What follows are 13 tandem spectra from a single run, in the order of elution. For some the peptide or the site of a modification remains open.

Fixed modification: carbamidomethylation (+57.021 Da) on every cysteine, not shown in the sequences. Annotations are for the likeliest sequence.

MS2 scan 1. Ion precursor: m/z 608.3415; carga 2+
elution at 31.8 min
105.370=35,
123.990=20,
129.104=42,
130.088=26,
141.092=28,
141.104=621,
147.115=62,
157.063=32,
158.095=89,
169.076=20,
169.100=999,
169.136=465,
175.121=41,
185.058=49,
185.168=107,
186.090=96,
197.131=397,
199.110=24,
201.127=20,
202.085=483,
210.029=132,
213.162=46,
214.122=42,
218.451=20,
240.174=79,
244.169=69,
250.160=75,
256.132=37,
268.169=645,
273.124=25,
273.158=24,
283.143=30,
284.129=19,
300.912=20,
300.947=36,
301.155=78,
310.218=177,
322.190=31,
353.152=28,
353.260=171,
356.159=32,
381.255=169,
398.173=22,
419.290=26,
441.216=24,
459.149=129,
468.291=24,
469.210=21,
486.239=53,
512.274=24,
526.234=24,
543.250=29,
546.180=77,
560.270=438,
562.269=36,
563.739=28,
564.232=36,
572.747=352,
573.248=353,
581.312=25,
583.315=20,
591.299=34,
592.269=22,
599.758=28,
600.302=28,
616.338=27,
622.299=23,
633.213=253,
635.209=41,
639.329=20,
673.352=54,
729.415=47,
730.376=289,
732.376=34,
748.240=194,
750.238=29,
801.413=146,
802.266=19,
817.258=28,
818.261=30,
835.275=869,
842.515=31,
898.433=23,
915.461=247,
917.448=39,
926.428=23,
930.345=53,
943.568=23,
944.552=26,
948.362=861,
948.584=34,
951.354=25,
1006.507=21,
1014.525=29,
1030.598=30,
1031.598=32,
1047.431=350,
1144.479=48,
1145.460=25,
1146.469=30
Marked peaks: {"y1+": 147.115, "y2+": 244.169, "y5+": 616.338, "y6+": 729.415, "y7+": 842.515, "y8+": 943.568, "y9+": 1030.598, "b2+": 186.090, "b3+": 273.124, "y1-H2O+": 129.104, "y1-NH3+": 130.088, "b4-H2O+": 356.159, "b6-NH3+": 583.315, "a2+": 158.095, "y9+ isotope": 1031.598}
Call: NASTLLDKEPK
Probability: 0.90

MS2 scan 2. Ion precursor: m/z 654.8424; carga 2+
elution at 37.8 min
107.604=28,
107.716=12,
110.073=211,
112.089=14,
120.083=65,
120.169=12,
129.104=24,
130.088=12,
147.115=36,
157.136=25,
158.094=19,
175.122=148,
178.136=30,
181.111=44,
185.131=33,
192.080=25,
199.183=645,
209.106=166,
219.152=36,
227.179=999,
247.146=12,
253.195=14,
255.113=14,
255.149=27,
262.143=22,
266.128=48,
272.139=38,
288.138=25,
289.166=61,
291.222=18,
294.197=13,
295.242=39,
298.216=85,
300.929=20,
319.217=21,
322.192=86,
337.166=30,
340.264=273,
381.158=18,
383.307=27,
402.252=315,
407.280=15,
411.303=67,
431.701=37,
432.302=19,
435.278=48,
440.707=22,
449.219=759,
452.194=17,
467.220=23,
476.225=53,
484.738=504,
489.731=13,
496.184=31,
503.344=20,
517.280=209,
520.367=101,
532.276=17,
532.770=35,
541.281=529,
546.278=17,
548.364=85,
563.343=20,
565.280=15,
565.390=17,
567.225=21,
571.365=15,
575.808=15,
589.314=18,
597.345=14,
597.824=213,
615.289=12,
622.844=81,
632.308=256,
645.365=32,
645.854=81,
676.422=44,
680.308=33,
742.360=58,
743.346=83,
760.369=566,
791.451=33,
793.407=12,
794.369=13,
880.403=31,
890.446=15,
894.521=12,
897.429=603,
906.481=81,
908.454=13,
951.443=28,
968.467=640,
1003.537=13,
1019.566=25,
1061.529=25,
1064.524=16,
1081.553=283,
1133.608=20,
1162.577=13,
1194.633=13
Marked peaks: {"y1+": 147.115, "y2+": 262.143, "y7+": 890.446, "y8+": 1003.537, "y9++": 575.808, "b10+": 1162.577, "y1-H2O+": 129.104, "y1-NH3+": 130.088, "b3-H2O+": 288.138, "precursor-CH4SO++": 622.844, "immonium R-NH3": 112.089, "immonium F": 120.083}
Call: GTFLDRPM[+15.9949]IDK
Probability: 0.55

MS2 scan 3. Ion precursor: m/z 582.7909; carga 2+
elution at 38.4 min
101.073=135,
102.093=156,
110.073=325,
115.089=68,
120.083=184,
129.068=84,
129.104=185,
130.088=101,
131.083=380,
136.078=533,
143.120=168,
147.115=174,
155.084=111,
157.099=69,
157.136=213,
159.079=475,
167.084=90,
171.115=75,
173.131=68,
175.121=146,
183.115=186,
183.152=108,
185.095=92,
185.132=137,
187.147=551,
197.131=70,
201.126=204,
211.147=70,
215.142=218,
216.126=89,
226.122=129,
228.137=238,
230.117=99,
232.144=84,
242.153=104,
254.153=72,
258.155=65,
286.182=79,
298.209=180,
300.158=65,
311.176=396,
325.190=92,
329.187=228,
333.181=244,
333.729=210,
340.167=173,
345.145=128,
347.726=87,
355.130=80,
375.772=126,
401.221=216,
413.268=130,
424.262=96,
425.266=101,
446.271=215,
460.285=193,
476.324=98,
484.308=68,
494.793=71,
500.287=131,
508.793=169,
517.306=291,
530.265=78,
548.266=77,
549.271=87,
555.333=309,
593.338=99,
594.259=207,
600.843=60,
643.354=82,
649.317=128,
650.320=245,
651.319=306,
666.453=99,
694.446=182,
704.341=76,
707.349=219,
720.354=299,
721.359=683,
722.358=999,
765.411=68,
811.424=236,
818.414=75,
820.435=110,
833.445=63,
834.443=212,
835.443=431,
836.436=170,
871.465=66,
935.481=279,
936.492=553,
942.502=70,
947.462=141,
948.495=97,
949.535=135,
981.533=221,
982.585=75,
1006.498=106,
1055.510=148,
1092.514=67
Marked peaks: {"y1+": 147.115, "y3+": 333.181, "y5+": 594.259, "y6+": 707.349, "y7+": 820.435, "y9+": 1006.498, "b2+": 159.079, "b3+": 230.117, "b4+": 345.145, "y1-H2O+": 129.104, "y1-NH3+": 130.088, "y2-NH3+": 201.126, "y6-CH4SO+": 643.354, "y8-CH4SO+": 871.465, "y9-CH4SO+": 942.502, "y10-H2O++": 530.265, "a2+": 131.083}
Call: SAADLLNM[+15.9949]DAK
Probability: 0.90
Apparently also in the isolation window: GAVTIATNMAGR [z=2] - b2+ 129.068, y1+ 175.121, b3+ 228.137, y2+ 232.144, b4+ 329.187, y5+ 548.266, y6+ 649.317, y7+ 720.354, y8+ 833.445

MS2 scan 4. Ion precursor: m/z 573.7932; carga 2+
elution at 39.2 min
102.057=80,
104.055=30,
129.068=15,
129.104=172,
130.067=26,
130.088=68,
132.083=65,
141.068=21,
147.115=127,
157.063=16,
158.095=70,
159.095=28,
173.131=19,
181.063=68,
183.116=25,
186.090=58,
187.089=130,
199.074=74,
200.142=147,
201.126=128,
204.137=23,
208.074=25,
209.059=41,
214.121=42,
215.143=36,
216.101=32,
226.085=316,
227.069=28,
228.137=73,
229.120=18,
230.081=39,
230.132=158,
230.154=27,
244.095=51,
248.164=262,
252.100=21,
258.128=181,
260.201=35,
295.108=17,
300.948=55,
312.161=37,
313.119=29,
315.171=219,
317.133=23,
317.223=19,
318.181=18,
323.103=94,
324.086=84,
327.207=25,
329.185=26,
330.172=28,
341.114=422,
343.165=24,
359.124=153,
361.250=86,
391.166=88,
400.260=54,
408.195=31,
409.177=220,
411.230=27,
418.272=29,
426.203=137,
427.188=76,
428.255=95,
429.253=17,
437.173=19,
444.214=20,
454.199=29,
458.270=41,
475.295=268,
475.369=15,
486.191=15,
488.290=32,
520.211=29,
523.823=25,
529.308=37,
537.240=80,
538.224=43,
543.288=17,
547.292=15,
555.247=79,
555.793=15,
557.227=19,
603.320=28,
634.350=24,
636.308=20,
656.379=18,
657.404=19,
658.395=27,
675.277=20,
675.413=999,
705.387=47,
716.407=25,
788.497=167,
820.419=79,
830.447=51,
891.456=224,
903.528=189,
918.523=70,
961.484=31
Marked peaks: {"y1+": 147.115, "y3+": 318.181, "y5+": 488.290, "y6+": 603.320, "y7+": 716.407, "y8+": 830.447, "y9+": 961.484, "b2+": 186.090, "b3+": 317.133, "y1-H2O+": 129.104, "y1-NH3+": 130.088, "a2+": 158.095, "immonium M": 104.055}
Call: NAMNIDGLGNK
Probability: 0.90

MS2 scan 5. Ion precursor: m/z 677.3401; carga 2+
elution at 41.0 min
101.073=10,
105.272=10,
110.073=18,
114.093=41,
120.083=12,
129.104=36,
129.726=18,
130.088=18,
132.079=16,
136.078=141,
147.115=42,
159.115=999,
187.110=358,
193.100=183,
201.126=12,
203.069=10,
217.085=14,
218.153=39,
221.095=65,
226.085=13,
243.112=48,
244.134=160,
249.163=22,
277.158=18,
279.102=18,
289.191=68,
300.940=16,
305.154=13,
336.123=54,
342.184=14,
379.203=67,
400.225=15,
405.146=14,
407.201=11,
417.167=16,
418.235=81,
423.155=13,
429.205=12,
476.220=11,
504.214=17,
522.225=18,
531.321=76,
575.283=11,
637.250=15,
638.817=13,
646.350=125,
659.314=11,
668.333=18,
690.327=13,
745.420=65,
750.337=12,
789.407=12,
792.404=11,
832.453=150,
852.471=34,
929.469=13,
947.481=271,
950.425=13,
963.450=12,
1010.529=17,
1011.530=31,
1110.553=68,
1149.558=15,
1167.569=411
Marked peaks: {"y1+": 147.115, "y2+": 218.153, "y3+": 289.191, "y4+": 418.235, "y5+": 531.321, "y6+": 646.350, "y7+": 745.420, "y8+": 832.453, "y9+": 947.481, "y10+": 1110.553, "y11+": 1167.569, "b2+": 187.110, "b3+": 244.134, "b4+": 407.201, "b5+": 522.225, "y1-H2O+": 129.104, "y1-NH3+": 130.088, "y2-NH3+": 201.126, "y4-H2O+": 400.225, "y9-H2O+": 929.469, "y11-H2O+": 1149.558, "y11-H2O++": 575.283, "b5-H2O+": 504.214, "a2+": 159.115, "a4+": 379.203, "precursor-H2O++": 668.333, "int(GY-CO)": 193.100, "int(DS)": 203.069, "int(GY)": 221.095, "int(YD)": 279.102, "int(GYD)": 336.123, "int(DSVD)": 417.167, "int(GYDS)": 423.155, "int(DIEA)": 429.205, "immonium Y": 136.078}
Call: SVGYDSVDIEAAK
Probability: 0.99

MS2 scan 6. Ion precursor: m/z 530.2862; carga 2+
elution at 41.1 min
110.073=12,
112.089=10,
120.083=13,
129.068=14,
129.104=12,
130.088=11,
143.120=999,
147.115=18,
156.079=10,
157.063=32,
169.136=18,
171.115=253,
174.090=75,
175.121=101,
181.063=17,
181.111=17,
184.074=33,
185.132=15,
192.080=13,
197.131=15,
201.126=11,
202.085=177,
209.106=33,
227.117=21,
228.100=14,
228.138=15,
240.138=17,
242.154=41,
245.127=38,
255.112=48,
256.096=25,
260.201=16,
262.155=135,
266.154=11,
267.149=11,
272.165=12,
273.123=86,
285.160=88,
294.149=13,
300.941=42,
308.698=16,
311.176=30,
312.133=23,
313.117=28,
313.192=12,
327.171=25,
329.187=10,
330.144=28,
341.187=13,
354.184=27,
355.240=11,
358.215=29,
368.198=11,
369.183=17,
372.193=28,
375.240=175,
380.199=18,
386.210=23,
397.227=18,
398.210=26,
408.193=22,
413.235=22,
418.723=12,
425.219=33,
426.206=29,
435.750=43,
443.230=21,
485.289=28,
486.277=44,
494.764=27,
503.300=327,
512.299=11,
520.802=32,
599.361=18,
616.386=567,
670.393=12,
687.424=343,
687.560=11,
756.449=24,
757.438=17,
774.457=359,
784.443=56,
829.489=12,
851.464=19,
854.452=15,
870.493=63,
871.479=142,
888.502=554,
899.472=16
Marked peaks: {"y1+": 147.115, "y2+": 260.201, "y7+": 851.464, "y8++": 494.764, "b2+": 209.106, "y1-H2O+": 129.104, "y1-NH3+": 130.088, "a2+": 181.111, "immonium H": 110.073, "immonium F": 120.083}
Call: AHDFISELK
Probability: 0.50
Apparently also in the isolation window: GINSALQLSR [z=2] - b2+ 171.115, y1+ 175.121, y2+ 262.155, b3+ 285.160, b4+ 372.193, y3+ 375.240, b5+ 443.230, y4+ 503.300, y5+ 616.386, y6+ 687.424, y7+ 774.457, y8+ 888.502

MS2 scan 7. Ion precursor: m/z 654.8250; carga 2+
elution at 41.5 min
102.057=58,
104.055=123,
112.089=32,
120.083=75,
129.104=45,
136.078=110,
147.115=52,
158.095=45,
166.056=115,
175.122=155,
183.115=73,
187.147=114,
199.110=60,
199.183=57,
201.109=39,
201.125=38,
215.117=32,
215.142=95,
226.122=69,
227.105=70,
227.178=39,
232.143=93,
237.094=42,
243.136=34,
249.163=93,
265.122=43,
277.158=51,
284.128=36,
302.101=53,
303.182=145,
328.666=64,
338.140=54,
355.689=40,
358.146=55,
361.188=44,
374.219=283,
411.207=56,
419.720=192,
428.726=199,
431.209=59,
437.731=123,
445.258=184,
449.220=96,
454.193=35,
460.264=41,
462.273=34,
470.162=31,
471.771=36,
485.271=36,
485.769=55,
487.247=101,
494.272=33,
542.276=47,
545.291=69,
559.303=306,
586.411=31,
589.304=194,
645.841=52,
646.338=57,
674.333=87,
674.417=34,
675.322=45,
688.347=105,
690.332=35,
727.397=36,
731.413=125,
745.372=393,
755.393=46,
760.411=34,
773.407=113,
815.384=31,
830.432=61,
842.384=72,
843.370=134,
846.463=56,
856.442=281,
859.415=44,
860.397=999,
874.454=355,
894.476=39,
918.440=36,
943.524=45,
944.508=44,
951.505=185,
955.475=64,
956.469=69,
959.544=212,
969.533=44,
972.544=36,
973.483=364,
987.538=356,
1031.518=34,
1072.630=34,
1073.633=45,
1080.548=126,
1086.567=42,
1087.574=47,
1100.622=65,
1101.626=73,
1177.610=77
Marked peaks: {"y1+": 175.122, "y3+": 361.188, "y4+": 460.264, "y7+": 731.413, "y8+": 894.476, "y9+": 951.505, "y10+": 1080.548, "y11+": 1177.610, "y11++": 589.304, "b3+": 358.146, "y1-NH3+": 158.095, "a2+": 201.109, "immonium E": 102.057, "immonium M": 104.055, "immonium R-NH3": 112.089, "immonium Y": 136.078}
Call: MPEGYGTIVGER
Probability: 0.90

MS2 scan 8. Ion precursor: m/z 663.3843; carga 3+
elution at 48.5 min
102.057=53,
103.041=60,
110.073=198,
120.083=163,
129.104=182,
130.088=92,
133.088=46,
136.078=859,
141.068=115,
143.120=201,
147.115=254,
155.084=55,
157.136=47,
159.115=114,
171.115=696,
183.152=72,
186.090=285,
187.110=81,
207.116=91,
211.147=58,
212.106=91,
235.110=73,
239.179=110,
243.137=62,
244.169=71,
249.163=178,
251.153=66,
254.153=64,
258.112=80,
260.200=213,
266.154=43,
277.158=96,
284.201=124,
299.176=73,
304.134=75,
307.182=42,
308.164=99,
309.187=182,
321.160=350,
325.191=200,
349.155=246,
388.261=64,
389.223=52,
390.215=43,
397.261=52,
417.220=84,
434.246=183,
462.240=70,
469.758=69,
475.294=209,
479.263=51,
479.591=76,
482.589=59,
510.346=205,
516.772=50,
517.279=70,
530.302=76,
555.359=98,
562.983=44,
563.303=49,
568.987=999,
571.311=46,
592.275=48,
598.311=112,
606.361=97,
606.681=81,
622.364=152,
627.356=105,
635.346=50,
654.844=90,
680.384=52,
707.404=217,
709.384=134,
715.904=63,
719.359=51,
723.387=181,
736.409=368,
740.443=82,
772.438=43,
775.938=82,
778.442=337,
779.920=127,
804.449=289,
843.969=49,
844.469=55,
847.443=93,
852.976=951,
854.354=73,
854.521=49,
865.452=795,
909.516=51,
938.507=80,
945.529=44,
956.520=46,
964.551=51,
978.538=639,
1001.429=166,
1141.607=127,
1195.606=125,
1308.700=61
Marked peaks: {"y1+": 147.115, "y2+": 260.200, "y3+": 397.261, "y4+": 510.346, "y14++": 775.938, "y15++": 804.449, "y16++": 852.976, "y16+++": 568.987, "y17++": 909.516, "y17+++": 606.681, "b2+": 171.115, "b3+": 284.201, "y1-H2O+": 129.104, "y1-NH3+": 130.088, "y16-H2O++": 843.969, "y16-NH3++": 844.469, "a2+": 143.120, "int(PGG)": 212.106, "int(LPGG)": 325.191, "immonium H": 110.073}
Call: VALPGGCAIGTRPIDLHLK
Probability: 0.90
Apparently also in the isolation window: GGAYLENFSQLK [z=2] - b3+ 186.090, b4+ 349.155, y3+ 388.261, b5+ 462.240, y4+ 475.294, y5+ 622.364, y6+ 736.409, y7+ 865.452, y8+ 978.538, y9+ 1141.607

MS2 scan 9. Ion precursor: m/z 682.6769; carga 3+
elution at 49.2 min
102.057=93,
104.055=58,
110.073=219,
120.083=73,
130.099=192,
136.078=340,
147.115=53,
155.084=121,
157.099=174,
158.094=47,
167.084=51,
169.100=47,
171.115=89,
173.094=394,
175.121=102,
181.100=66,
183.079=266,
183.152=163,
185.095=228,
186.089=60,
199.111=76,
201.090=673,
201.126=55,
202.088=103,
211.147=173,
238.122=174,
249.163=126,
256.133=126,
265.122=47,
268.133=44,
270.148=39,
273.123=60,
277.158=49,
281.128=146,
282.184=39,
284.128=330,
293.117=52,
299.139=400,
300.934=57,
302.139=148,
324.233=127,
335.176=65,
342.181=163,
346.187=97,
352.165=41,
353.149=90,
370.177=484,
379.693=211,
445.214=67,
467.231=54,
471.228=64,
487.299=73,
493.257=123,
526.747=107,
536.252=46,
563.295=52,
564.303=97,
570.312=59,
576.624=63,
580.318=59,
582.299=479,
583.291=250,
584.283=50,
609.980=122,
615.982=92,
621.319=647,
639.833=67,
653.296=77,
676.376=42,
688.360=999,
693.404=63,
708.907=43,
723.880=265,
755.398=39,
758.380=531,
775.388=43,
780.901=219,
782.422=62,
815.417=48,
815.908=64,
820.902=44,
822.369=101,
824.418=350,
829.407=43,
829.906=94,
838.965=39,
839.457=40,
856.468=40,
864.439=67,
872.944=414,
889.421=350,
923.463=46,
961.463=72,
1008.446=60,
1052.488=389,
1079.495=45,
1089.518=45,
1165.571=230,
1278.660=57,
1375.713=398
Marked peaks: {"y1+": 175.121, "y3+": 346.187, "y4+": 493.257, "y6+": 621.319, "y7+": 758.380, "y7++": 379.693, "y8+": 889.421, "y8++": 445.214, "y9+": 1052.488, "y9++": 526.747, "y10+": 1165.571, "y10++": 583.291, "y11+": 1278.660, "y11++": 639.833, "y12+": 1375.713, "y12++": 688.360, "y13++": 723.880, "y14++": 780.901, "y15++": 824.418, "y16++": 872.944, "y16+++": 582.299, "y17++": 923.463, "y17+++": 615.982, "b2+": 201.090, "b3+": 302.139, "y1-NH3+": 158.094, "y15-H2O++": 815.417, "y15-NH3++": 815.908, "y16-NH3++": 864.439, "b2-H2O+": 183.079, "b3-H2O+": 284.128, "b7-H2O+": 653.296, "a1+": 102.057, "a2+": 173.094, "int(PS-CO)": 157.099, "int(PS-H2O)": 167.084, "int(AP)": 169.100, "int(TP-CO)": 171.115, "int(TP-H2O)": 181.100, "int(PI-CO)": 183.152, "int(PS)": 185.095, "int(NA)": 186.089, "int(TP)": 199.111, "int(PI)": 211.147, "int(LY-CO)": 249.163, "int(ATP)": 270.148, "int(SNA)": 273.123, "int(LY)": 277.158, "int(PSN-H2O)": 281.128, "int(API)": 282.184, "int(PSN)": 299.139, "int(PIL)": 324.233, "int(PSNA)": 370.177, "int(PSNAP)": 467.231, "int(PILY)": 487.299, "int(PSNAPI)": 580.318, "int(PILYMH)": 755.398, "immonium M": 104.055, "immonium H": 110.073, "immonium F": 120.083, "immonium Y": 136.078}
Call: EATPSNAPILYMHGAFGNR
Probability: 0.99

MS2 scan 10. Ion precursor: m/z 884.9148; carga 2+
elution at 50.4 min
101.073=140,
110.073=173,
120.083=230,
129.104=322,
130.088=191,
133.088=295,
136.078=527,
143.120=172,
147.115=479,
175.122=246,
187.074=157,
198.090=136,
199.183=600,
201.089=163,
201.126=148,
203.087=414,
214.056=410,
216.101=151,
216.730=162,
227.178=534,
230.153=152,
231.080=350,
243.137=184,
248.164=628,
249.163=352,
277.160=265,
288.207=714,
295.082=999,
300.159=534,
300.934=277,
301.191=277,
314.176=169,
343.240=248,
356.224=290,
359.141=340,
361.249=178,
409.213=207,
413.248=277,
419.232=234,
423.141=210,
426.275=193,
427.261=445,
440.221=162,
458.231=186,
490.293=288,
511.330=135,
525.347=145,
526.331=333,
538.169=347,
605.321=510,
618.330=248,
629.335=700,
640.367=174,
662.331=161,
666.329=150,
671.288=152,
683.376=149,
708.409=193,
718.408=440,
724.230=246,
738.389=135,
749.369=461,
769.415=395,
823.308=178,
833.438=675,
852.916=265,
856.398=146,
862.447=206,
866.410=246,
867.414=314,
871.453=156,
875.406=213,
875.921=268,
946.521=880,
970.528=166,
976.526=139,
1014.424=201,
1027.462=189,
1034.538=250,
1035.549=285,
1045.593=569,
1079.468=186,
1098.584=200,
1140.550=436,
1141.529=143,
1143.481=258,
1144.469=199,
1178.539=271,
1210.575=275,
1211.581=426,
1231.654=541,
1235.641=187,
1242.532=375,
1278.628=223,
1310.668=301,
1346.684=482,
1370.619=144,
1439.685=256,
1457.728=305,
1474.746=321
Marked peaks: {"y1+": 147.115, "y2+": 248.164, "y3+": 361.249, "y4+": 490.293, "y5+": 605.321, "y6+": 718.408, "y7+": 833.438, "y8+": 946.521, "y9+": 1045.593, "y11+": 1231.654, "y12+": 1346.684, "y13+": 1474.746, "b2+": 295.082, "b3+": 423.141, "b4+": 538.169, "b6+": 724.230, "b7+": 823.308, "y1-H2O+": 129.104, "y1-NH3+": 130.088, "y2-H2O+": 230.153, "y3-H2O+": 343.240, "y13-NH3+": 1457.728, "b2-CH4SO+": 231.080, "b3-CH4SO+": 359.141, "precursor-CH4SO++": 852.916, "immonium Q": 101.073}
Call: M[+15.9949]M[+15.9949]QDGEVLDIDEITK
Probability: 0.99

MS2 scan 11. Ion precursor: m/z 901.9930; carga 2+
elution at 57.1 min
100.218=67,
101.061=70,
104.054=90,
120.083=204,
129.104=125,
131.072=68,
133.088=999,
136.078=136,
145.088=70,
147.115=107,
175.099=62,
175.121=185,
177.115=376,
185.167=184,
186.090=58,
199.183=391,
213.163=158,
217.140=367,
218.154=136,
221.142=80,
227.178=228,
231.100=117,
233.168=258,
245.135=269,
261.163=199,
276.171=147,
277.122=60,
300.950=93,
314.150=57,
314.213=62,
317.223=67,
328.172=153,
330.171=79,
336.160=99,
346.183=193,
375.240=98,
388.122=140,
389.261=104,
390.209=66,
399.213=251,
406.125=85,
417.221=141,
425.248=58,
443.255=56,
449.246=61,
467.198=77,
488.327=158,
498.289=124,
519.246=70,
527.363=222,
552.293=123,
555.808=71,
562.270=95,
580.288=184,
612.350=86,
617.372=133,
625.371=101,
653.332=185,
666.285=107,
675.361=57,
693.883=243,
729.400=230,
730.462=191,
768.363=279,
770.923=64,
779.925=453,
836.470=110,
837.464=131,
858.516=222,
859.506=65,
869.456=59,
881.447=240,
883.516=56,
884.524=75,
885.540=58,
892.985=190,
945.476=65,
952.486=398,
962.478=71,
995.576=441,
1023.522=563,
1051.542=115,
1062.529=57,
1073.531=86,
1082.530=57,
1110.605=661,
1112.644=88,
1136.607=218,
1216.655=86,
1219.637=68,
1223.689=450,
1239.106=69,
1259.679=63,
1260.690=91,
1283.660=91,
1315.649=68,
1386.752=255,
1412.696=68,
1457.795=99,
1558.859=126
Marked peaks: {"y1+": 175.121, "y2+": 276.171, "y4+": 488.327, "y5+": 617.372, "y6+": 730.462, "y7+": 858.516, "y8+": 995.576, "y8++": 498.289, "y9+": 1110.605, "y9++": 555.808, "y10+": 1223.689, "y10++": 612.350, "y11+": 1386.752, "y11++": 693.883, "y12+": 1457.795, "y12++": 729.400, "y13+": 1558.859, "y13++": 779.925, "y14++": 836.470, "b2+": 245.135, "b3+": 346.183, "b4+": 417.221, "b5+": 580.288, "b9+": 1073.531, "b11+": 1315.649, "y13-H2O++": 770.923, "b3-H2O+": 328.172, "b4-H2O+": 399.213, "b6-H2O+": 675.361, "a2+": 217.140, "a5+": 552.293, "precursor-H2O++": 892.985, "int(TAY)": 336.160, "int(LTAY)": 449.246, "immonium M": 104.054, "immonium Y": 136.078}
Call: MLTAYIDHQIEVLTR
Probability: 0.99
Apparently also in the isolation window: VITEVM[+15.9949]DIENLPLVAK [z=2] - y1+ 147.115, b2+ 213.163, y2+ 218.154, b3+ 314.213, y3+ 317.223, b4+ 443.255, y5+ 527.363

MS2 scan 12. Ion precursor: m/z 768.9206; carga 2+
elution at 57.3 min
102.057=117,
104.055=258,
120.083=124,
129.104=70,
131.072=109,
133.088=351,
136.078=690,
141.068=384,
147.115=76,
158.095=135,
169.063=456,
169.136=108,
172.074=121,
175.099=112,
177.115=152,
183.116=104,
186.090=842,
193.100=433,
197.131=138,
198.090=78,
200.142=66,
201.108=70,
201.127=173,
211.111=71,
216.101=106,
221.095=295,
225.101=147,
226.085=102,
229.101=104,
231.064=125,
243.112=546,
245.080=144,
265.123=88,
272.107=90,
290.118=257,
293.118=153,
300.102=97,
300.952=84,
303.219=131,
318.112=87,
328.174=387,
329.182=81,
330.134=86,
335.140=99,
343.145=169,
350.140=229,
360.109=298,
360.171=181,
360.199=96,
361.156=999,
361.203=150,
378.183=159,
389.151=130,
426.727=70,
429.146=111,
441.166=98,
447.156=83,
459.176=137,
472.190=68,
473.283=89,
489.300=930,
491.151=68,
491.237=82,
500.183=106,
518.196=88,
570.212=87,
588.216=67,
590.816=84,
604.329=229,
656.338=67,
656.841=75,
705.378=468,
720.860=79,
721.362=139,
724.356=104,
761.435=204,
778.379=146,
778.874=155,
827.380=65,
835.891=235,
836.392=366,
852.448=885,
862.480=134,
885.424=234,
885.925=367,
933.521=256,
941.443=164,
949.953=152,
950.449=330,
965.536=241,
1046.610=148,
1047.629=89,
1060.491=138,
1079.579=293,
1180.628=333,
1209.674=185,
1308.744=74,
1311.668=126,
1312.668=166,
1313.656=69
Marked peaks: {"y1+": 147.115, "y7+": 761.435, "y8+": 862.480, "y9+": 933.521, "y10+": 1046.610, "y11+": 1209.674, "y12+": 1308.744, "b2+": 229.101, "b3+": 328.174, "b4+": 491.237, "b5+": 604.329, "y1-H2O+": 129.104, "y2-H2O+": 200.142, "y2-NH3+": 201.127, "a2+": 201.108, "immonium M": 104.055, "immonium Y": 136.078}
Call: MPVYLATPLTTMAK
Probability: 0.90

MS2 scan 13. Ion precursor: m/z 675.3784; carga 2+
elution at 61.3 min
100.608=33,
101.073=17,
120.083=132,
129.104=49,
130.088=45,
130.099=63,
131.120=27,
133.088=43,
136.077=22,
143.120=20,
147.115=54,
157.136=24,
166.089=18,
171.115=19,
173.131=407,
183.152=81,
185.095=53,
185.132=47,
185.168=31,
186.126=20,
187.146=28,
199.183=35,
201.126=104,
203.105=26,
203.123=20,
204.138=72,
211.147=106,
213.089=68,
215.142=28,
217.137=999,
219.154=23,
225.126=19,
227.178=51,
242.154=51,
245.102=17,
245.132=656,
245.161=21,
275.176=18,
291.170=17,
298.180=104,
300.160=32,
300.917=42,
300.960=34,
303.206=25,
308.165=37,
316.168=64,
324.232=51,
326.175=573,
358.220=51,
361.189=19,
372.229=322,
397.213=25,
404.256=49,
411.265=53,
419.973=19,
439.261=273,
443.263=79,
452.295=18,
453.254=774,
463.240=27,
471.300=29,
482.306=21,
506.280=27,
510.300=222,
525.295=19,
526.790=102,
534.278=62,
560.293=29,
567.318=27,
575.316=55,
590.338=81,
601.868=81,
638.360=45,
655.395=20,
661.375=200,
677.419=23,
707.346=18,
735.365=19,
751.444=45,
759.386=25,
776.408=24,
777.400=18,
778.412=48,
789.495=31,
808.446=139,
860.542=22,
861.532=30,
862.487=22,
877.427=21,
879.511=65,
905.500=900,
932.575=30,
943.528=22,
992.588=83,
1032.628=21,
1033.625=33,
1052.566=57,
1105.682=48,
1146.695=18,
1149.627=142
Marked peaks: {"y1+": 147.115, "y3+": 275.176, "y4+": 372.229, "y5+": 443.263, "y6+": 590.338, "y7+": 661.375, "y8+": 808.446, "y9+": 905.500, "y9++": 453.254, "y10+": 1052.566, "y10++": 526.790, "y11+": 1149.627, "y11++": 575.316, "b2+": 201.126, "b3+": 298.180, "y1-H2O+": 129.104, "y1-NH3+": 130.088, "a2+": 173.131, "int(IP-CO)": 183.152, "int(IP)": 211.147, "int(PF-CO)": 217.137, "int(PF)": 245.132, "int(PFA)": 316.168, "int(IPF)": 358.220, "int(FPFA)": 463.240, "int(PFAFA)": 534.278, "int(PFPFA)": 560.293, "immonium F": 120.083}
Call: SIPFPFAFAPGAK
Probability: 0.98

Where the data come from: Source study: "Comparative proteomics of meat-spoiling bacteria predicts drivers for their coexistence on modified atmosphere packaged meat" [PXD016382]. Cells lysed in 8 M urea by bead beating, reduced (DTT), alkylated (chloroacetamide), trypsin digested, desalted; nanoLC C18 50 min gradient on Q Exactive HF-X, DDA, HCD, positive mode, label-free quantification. Sample conditions: material: bacterial cells; medium: meat simulation medium; time: exponential growth phase. The peptides result from digestion with trypsin. The instrument in this experiment was Q Exactive HF-X; ions were fragmented by HCD.